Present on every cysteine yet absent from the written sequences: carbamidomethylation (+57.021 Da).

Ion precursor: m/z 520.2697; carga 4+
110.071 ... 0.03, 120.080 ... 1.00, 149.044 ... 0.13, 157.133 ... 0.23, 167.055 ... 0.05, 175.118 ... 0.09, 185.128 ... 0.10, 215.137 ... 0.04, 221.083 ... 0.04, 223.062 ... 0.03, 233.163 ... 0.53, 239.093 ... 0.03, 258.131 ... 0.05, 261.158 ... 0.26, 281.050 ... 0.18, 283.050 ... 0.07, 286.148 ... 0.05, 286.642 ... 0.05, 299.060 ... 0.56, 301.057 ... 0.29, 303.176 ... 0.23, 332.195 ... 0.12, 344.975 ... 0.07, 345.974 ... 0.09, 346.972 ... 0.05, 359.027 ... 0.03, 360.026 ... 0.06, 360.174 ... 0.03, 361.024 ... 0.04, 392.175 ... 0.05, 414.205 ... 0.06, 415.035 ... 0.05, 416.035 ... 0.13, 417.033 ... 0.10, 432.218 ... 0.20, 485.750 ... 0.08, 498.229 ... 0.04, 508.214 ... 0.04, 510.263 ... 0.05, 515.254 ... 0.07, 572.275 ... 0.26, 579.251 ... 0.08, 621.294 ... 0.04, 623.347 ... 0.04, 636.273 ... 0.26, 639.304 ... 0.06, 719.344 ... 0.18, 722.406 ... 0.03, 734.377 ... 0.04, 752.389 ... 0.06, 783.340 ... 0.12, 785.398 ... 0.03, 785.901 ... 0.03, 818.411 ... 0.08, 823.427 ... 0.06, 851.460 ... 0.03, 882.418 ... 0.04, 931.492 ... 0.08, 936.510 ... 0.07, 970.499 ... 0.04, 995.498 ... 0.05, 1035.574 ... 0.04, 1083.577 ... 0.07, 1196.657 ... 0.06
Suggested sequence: FLALEASTHLLVFGM(+15.99)EQR
Conf.: firm
Modifications: oxidation on M15 | Chemical formula: C94H148N24O27S | Monoisotopic mass: 2077.0666 Da | Precursor mass error: -8.1 ppm | Backbone bonds with an ion: 11 of 17 | Protein: Left-right determination factor 1 (LEFTY1, O75610) | Residues: 89-106 | Precursor neutral mass: 2077.050 Da | Residues whose order the peaks leave open: F1-L2, L4-H9
Interpreted peaks:
110.071 ... 0.03 [immonium H], 120.080 ... 1.00 [immonium F], 149.044 ... 0.13 [none], 157.133 ... 0.23 [int. LA-CO], 167.055 ... 0.05 [none], 175.118 ... 0.09 [y1+], 185.128 ... 0.10 [int. LA], 215.137 ... 0.04 [none], 221.083 ... 0.04 [none], 223.062 ... 0.03 [none], 233.163 ... 0.53 [a2+], 239.093 ... 0.03 [none], 258.131 ... 0.05 [none], 261.158 ... 0.26 [b2+], 281.050 ... 0.18 [none], 283.050 ... 0.07 [none], 286.148 ... 0.05 [y2-NH3+], 286.642 ... 0.05 [none], 299.060 ... 0.56 [none], 301.057 ... 0.29 [none], 303.176 ... 0.23 [y2+], 332.195 ... 0.12 [b3+], 344.975 ... 0.07 [none], 345.974 ... 0.09 [none], 346.972 ... 0.05 [none], 359.027 ... 0.03 [none], 360.026 ... 0.06 [none], 360.174 ... 0.03 [y6-CH4SO++], 361.024 ... 0.04 [none], 392.175 ... 0.05 [y6++], 414.205 ... 0.06 [y3-H2O+], 415.035 ... 0.05 [none], 416.035 ... 0.13 [none], 417.033 ... 0.10 [none], 432.218 ... 0.20 [y3+], 485.750 ... 0.08 [b9++], 498.229 ... 0.04 [none], 508.214 ... 0.04 [none], 510.263 ... 0.05 [none], 515.254 ... 0.07 [y4-CH4SO+], 572.275 ... 0.26 [y5-CH4SO+], 579.251 ... 0.08 [y4+], 621.294 ... 0.04 [none], 623.347 ... 0.04 [none], 636.273 ... 0.26 [y5+], 639.304 ... 0.06 [none], 719.344 ... 0.18 [y6-CH4SO+], 722.406 ... 0.03 [none], 734.377 ... 0.04 [none], 752.389 ... 0.06 [none], 783.340 ... 0.12 [y6+], 785.398 ... 0.03 [none], 785.901 ... 0.03 [none], 818.411 ... 0.08 [y7-CH4SO+], 823.427 ... 0.06 [none], 851.460 ... 0.03 [none], 882.418 ... 0.04 [none], 931.492 ... 0.08 [y8-CH4SO+], 936.510 ... 0.07 [none], 970.499 ... 0.04 [b9+], 995.498 ... 0.05 [y8+], 1035.574 ... 0.04 [none], 1083.577 ... 0.07 [b10+], 1196.657 ... 0.06 [b11+]

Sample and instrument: The sample analysed here came from Homo sapiens. The proteins were cleaved with trypsin. The method of fragmentation was HCD.